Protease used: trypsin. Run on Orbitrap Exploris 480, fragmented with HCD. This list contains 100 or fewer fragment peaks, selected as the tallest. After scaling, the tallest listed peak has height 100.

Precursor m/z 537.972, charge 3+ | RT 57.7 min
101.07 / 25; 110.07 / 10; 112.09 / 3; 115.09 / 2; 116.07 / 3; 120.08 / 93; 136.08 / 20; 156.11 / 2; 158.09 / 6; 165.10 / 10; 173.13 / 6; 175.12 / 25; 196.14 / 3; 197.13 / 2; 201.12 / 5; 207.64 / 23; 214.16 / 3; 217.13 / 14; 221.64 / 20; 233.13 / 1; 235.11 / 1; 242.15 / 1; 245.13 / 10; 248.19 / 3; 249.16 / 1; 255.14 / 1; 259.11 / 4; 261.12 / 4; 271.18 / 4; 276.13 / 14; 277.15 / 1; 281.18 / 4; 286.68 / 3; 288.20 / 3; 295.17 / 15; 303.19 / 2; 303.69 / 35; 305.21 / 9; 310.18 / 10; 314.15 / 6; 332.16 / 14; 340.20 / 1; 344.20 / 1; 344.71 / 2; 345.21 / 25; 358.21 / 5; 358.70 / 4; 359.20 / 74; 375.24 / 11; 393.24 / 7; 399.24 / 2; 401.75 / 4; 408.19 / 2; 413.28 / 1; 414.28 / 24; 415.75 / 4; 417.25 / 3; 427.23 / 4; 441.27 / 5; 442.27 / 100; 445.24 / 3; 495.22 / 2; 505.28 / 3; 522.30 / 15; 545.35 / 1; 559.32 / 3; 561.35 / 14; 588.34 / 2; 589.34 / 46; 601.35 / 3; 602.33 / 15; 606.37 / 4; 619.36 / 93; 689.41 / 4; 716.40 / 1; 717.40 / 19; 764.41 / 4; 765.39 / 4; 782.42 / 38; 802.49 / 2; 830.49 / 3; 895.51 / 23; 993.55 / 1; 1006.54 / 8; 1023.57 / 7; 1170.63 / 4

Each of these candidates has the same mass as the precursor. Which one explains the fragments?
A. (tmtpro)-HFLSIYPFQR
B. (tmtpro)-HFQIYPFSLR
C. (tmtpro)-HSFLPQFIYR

Candidate B, (tmtpro)-HFQIYPFSLR.

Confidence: very strong
Assignments:
101.07	imm. Q
110.07	imm. H
112.09	imm. R-NH3
120.08	imm. F
136.08	imm. Y
158.09	y1-NH3
173.13	internal-SL-CO
175.12	y1
201.12	internal-SL
214.16	internal-QI-CO
217.13	internal-PF-CO
221.64	b1++
233.13	internal-YP-CO
235.11	internal-FS
242.15	internal-QI
245.13	internal-PF
249.16	internal-IY-CO
261.12	internal-YP
271.18	y2-NH3
276.13	internal-FQ
277.15	internal-IY
288.20	y2
295.17	b2++
305.21	tag ion
310.18	y5++
314.15	internal-PFS-H2O
332.16	internal-PFS
358.21	y3-NH3
359.20	b3++
375.24	y3
408.19	internal-YPF
414.28	a1
415.75	b4++
442.27	b1
445.24	internal-PFSL
495.22	internal-YPFS
505.28	y4-NH3
522.30	y4
561.35	a2
589.34	b2
601.35	y5-H2O
602.33	y5-NH3
619.36	y5
689.41	a3
717.40	b3
764.41	y6-H2O
765.39	y6-NH3
782.42	y6
802.49	a4
830.49	b4
895.51	y7
993.55	b5
1006.54	y8-NH3
1023.57	y8
1170.63	y9